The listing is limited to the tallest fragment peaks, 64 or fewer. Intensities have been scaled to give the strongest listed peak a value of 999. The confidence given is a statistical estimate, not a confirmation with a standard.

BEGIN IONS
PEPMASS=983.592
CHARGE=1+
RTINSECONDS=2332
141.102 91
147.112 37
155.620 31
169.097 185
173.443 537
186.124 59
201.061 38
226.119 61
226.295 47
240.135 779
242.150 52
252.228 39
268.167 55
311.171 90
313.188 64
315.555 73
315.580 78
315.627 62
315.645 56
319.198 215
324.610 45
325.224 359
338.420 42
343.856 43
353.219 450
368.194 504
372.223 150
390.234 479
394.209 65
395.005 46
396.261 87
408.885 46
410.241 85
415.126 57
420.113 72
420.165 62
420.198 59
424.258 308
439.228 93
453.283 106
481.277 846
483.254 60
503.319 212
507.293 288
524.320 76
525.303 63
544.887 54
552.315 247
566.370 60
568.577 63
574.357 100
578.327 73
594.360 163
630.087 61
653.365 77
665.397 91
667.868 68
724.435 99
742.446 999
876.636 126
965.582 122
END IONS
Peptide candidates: {"GAIPAAIATAK": "99%"}
Monoisotopic mass: 982.5811 Da | Share of listed intensity explained: 56% | Bond coverage: 6 of 10 | From protein: UBX domain-containing protein 4 (UBXN4, Q92575) | Location: 6-16 | Organism: Homo sapiens | Observed mass: 982.585 Da | Order taken from the database: G1-I3, P4-A5, T9-A10
Peaks accounted for:
- 147.112: y1
- 319.198: y3
- 390.234: y4
- 503.319: y5
- 574.357: y6
- 742.446: y8
- 242.150: b3
- 410.241: b5
- 481.277: b6
- 594.360: b7
- 665.397: b8
- 372.223: y4-H2O
- 724.435: y8-H2O
- 453.283: a6
- 566.370: a7
- 965.582: prec-H2O
- 240.135: internal-PAA
- 353.219: internal-AIPA
- 424.258: internal-PAAIA
- 525.303: internal-PAAIAT

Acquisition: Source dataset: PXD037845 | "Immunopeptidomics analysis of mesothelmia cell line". Organism: Homo sapiens. The samples were not digested with a protease. The instrument was Orbitrap Fusion.